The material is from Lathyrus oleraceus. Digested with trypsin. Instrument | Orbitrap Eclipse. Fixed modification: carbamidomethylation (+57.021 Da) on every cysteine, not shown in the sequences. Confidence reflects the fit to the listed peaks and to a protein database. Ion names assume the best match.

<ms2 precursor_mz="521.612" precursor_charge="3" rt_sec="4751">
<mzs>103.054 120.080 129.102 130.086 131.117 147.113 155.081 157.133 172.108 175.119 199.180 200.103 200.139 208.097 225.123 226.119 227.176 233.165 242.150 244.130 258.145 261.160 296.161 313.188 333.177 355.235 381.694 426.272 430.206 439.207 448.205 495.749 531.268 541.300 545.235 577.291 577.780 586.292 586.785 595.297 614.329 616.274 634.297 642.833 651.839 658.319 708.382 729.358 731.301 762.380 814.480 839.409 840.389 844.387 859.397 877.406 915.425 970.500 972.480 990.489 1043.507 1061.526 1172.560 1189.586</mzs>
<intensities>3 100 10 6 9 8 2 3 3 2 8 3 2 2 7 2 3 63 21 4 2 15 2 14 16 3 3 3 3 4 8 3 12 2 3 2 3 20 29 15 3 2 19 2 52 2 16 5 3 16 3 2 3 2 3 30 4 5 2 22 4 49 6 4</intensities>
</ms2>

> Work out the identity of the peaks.
y1 +K: 147.113
y3 +GE: 333.177
y4 +D: 448.205
y6 +KW: 762.380
y6++: 381.694
y7 +D: 877.406
y7++: 439.207
y8 +I: 990.489
y8++: 495.749
y9 +A: 1061.526
y9++: 531.268
y10 +Q: 1189.586
y10++: 595.297
y11++ +L: 651.839
y12++ +L: 708.382
b2 +FL: 261.160
y1-H2O: 129.102
y1-NH3: 130.086
y2-H2O: 258.145
y5-H2O: 616.274
y7-H2O: 859.397
y7-H2O++: 430.206
y8-H2O: 972.480
y10-NH3: 1172.560
y10-H2O++: 586.292
y10-NH3++: 586.785
y11-H2O++: 642.833
a2: 233.165
internal-QA-CO: 172.108
internal-LL-CO: 199.180
internal-QA: 200.103
internal-LL: 227.176
internal-LQ: 242.150
internal-DK: 244.130
internal-LQA: 313.188
internal-LLQ: 355.235
internal-LLQA: 426.272
internal-DKWD: 545.235
immonium F: 120.080

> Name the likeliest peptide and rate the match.
FLLQAIDKWDGEK
Assignment confidence: very strong

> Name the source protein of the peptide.
Tetratricopeptide repeat domain-containing protein pyg7 (KIW84_065046, A0A9D5A6Y0, Pisum sativum), residues 211 to 223.

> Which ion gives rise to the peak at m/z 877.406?
m/z 877.406, ion y7, the last 7 residues (DKWDGEK), charge 1+.